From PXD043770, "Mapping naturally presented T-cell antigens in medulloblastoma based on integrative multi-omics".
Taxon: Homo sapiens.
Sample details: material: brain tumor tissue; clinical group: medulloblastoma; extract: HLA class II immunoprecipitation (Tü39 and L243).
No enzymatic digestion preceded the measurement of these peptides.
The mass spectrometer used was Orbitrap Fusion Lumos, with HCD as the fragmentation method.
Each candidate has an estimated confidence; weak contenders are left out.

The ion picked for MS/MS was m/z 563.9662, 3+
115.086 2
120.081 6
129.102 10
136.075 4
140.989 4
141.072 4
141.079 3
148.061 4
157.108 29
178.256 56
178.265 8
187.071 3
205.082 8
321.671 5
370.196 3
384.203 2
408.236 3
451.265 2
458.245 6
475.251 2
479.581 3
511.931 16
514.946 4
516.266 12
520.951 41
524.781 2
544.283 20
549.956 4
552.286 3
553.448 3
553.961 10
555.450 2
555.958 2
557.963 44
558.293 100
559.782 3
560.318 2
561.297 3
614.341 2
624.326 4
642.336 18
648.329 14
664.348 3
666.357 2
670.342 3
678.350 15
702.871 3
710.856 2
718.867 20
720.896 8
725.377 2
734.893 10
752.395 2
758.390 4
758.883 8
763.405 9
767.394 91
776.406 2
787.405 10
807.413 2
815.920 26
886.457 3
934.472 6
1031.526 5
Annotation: 120.081 -> imm F, 148.061 -> y1, 187.071 -> y2-H2O, 205.082 -> y2, 321.671 -> b6++, 370.196 -> b7++, 408.236 -> b4, 479.581 -> y13+++, 511.931 -> y14+++, 516.266 -> y9-NH3++, 524.781 -> y9++, 557.963 -> p-H2O+++, 558.293 -> p-NH3+++, 559.782 -> y10-NH3++, 561.297 -> y5, 614.341 -> a6, 624.326 -> b6-H2O, 642.336 -> b6, 648.329 -> y6, 670.342 -> y12++, 678.350 -> b12-NH3++, 718.867 -> y13++, 734.893 -> b13-NH3++, 758.390 -> y14-H2O++, 758.883 -> y14-NH3++, 763.405 -> b14-NH3++, 767.394 -> y14++, 787.405 -> y7-NH3, 886.457 -> b8, 934.472 -> y8-NH3, 1031.526 -> y9-NH3
Peptide: RPPGFSPFRSSRIGE
Confidence: 99%
Modified residues: none
Theoretical neutral mass: 1688.8747 Da
Share of listed intensity explained: 61%
Cleavages seen: 11 of 14
Observed mass: 1688.877 Da
Residues the ladder does not order: F5-S6, S11-I13